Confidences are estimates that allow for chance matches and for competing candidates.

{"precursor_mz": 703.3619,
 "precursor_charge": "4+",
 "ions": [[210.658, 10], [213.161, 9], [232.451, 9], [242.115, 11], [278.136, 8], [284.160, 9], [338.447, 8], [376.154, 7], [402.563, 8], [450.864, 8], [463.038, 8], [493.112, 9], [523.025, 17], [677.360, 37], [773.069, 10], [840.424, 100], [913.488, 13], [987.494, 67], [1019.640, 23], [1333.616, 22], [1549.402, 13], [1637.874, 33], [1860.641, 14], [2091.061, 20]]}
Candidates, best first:
  KLAKHKELAPYDENWFYTRAASTA, 0.90
Mods: none; Chemical formula: C129H192N34O37; Calculated mass: 2809.4188 Da; Explained intensity: 58%; Backbone bonds with an ion: 6 of 23; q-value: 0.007; Organism: Homo sapiens
Identified fragments: 278.136 = y3; 677.360 = y7; 840.424 = y8; 987.494 = y9; 1019.640 = b9; 1637.874 = b14; 376.154 = int(PYD)

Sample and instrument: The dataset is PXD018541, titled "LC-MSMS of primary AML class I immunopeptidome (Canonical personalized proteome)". Species sampled: Homo sapiens. Experimental condition: material: leukemic blasts; clinical group: acute myeloid leukemia; extract: MHC class I peptides. Sample preparation did not include digestion with a protease. Spectra from Q Exactive HF.